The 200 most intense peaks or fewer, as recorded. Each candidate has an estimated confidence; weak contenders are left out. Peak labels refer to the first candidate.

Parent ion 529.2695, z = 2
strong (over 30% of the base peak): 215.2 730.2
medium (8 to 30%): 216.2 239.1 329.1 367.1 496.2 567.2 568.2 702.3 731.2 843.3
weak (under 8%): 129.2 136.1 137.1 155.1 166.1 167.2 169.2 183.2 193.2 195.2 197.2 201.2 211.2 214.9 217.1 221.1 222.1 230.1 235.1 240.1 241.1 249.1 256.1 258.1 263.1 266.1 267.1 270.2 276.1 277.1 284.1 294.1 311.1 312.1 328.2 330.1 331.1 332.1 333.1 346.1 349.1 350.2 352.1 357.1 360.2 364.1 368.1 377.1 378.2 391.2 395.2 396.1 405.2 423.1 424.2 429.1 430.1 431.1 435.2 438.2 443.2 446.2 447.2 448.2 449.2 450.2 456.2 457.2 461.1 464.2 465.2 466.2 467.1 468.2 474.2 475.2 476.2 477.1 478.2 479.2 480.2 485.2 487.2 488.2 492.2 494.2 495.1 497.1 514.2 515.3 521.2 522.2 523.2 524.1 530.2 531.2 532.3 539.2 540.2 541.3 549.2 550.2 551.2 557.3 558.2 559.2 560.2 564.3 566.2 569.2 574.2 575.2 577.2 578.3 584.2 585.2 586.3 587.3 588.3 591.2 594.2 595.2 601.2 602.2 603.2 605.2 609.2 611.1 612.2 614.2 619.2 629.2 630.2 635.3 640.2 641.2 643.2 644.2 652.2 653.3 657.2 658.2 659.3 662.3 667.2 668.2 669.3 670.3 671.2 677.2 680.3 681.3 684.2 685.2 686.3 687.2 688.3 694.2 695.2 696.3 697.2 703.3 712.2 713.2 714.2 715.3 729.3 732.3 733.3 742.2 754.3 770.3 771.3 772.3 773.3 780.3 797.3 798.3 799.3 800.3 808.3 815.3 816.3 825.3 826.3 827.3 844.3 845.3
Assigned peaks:
136.1: imm Y
215.2: y2
239.1: b2
328.2: y3
367.1: b3
368.1: b3 iso1
496.2: b4
497.1: b4 iso1
539.2: a5
549.2: b5-H2O
567.2: b5
568.2: b5 iso1
702.3: a6
712.2: b6-H2O
730.2: b6
731.2: b6 iso1
815.3: a7
825.3: b7-H2O
843.3: b7
844.3: b7 iso1
Leading candidate: THQEAYLPV
P(correct): 99%
Other candidates: none close
Modifications: none; Calculated monoisotopic mass: 1056.5240 Da; Explained intensity: 56%; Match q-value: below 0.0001; Protein: FdxH (fdxH, Q9KJL1); Neutral mass: 1056.524 Da; Residues whose order the peaks leave open: T1-H2, P8-V9

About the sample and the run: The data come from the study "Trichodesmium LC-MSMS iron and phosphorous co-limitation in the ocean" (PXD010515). Taxonomy: Trichodesmium erythraeum IMS101. Experimental condition: strain: IMS101. Proteins were digested with trypsin. Mass spectrometer used: Orbitrap Fusion. MS2 resolution: low (0.5 m/z tolerance).